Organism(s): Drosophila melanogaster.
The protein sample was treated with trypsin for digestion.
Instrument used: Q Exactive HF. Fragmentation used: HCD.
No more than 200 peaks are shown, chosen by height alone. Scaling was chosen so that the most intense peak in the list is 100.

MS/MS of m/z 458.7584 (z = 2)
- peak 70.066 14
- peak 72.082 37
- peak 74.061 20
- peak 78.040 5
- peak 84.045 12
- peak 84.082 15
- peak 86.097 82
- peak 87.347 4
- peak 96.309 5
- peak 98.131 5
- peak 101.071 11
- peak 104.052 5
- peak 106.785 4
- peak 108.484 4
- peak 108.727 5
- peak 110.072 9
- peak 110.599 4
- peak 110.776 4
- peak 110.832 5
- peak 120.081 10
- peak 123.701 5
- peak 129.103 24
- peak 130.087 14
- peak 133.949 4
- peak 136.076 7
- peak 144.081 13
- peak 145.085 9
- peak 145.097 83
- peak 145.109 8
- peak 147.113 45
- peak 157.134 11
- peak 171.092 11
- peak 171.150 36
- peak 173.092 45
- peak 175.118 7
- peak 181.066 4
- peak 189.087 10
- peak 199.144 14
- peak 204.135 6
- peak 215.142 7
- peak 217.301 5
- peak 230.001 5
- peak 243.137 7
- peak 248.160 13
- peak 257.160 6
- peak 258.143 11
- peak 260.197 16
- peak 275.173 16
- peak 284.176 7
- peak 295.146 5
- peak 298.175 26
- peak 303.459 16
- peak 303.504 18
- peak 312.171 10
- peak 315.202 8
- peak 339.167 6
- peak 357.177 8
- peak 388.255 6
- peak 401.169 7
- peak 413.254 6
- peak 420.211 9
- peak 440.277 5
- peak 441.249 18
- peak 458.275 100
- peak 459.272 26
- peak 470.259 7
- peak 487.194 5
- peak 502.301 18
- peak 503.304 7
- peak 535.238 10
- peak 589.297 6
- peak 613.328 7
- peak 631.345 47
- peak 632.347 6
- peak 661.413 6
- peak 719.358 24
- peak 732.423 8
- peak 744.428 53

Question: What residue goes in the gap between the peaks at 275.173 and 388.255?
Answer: Spacing 113.082 -> leucine or isoleucine (L/I), residue mass 113.084.

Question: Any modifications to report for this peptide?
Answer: The answer is no.

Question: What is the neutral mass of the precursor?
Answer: Applying (m/z − 1.00728) × 2 yields 915.502 Da.

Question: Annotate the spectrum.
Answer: 74.061 a1; 84.045 imm E-H2O; 84.082 imm K-NH3; 86.097 imm L/I; 101.071 imm Q; 129.103 y1-H2O; 130.087 y1-NH3; 145.097 a2; 147.113 y1; 173.092 b2; 243.137 y4-NH3²⁺; 257.160 y2-H2O; 258.143 y2-NH3; 275.173 y2; 339.167 int IEN-H2O; 357.177 int IEN; 388.255 y3; 470.259 int IENL; 502.301 y4; 503.304 y4 13C; 613.328 y5-H2O; 631.345 y5; 632.347 y5 13C; 744.428 y6

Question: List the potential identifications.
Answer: TAIENLQK
Est. probability: 99%
Also possible: nothing close

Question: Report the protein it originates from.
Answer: Vacuolar protein sorting-associated protein VTA1 homolog (Vta1, Q9W0B3), residues 299 to 306.

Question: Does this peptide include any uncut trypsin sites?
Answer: The peptide contains none.

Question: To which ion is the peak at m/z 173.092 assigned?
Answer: The m/z 173.092 peak is b2, meaning the first 2 residues (TA), charge 1+.